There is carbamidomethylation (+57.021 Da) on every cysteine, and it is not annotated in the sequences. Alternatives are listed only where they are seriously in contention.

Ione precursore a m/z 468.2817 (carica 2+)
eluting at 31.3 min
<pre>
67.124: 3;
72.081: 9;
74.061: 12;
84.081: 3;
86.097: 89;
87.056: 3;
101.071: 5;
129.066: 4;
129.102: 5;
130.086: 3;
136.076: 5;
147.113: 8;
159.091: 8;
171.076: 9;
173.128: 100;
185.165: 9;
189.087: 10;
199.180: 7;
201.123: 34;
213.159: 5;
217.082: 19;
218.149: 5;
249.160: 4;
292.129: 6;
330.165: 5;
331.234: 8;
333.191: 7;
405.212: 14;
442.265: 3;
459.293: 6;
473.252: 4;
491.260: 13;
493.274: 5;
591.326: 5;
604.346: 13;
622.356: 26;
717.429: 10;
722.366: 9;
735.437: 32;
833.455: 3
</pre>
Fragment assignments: imm. K-NH3 = 84.081, imm. L/I = 86.097, imm. Q = 101.071, y1-H2O+ = 129.102, y1-NH3+ = 130.086, imm. Y = 136.076, y1+ = 147.113, a2+ = 173.128, b2+ = 201.123, y2+ = 218.149, int(YQ) = 292.129, y3+ = 331.234, int(IYQ) = 405.212, y4-NH3+ = 442.265, y4+ = 459.293, y5+ = 622.356, y6+ = 735.437
Matches:
1. SLIYQLAK	0.99
Modified residues: none
Error: +0.1 ppm
Matched intensity: 67%
Bond coverage: 6 of 7
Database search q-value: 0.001
Organism: Nezara viridula
Measured neutral mass: 934.549 Da
Termini: one end was not made by the enzyme
Residues the ladder does not order: S1-L2

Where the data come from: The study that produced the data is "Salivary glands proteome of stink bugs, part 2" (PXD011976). Sample species: Nezara viridula. Recorded for this sample: material: salivary glands; sex and stage: mature female; extract: soluble protein extract, trypsin digest. The digestion used trypsin. Mass spectrometer: Q Exactive Plus.